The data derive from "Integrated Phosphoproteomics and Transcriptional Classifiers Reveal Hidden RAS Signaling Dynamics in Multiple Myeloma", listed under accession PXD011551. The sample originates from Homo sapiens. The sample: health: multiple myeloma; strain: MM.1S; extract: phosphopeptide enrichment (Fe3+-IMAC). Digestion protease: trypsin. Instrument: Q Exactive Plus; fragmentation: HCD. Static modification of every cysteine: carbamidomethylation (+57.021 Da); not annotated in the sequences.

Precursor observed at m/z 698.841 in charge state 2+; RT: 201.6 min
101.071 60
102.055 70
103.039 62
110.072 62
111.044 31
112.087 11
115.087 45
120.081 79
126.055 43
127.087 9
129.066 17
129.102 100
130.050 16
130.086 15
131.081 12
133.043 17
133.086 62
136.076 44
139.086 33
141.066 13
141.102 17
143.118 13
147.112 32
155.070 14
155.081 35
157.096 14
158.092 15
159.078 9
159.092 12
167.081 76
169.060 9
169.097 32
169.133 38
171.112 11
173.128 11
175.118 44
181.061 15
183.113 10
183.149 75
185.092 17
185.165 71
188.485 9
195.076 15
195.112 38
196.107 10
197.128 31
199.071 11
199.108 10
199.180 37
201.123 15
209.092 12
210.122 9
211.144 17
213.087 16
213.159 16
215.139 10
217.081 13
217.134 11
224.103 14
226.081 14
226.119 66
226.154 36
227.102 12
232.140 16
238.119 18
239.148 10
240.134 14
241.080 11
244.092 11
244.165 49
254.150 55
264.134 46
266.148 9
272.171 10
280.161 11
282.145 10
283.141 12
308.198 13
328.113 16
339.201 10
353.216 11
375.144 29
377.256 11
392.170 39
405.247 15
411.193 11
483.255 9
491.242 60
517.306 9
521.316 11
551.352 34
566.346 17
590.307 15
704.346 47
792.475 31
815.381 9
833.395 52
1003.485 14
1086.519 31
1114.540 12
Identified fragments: 185.165 [a2+] | 102.055 [immonium E] | 491.242 [y4+] | 833.395 [y7+] | 704.346 [y6+] | 175.118 [y1+] | 392.170 [y3+] | 1086.519 [y10-H3PO4+] | 375.144 [y3-NH3+] | 133.043 [immonium C(cam)] | 232.140 [y2+] | 213.159 [b2+] | 158.092 [y1-NH3+] | 590.307 [y5+] | 1003.485 [y9+] | 112.087 [immonium R-NH3] | 353.216 [b4-H3PO4+] | 815.381 [y7-H2O+]
Interpretation: VLT[Phospho]GLENVVCGR (prob. 90%)
Modified residues: phosphorylation on T3
Monoisotopic mass: 1395.6582 Da
Explained intensity: 22%
Species: Homo sapiens
Order not shown by the fragments: V1-L2, G4-L5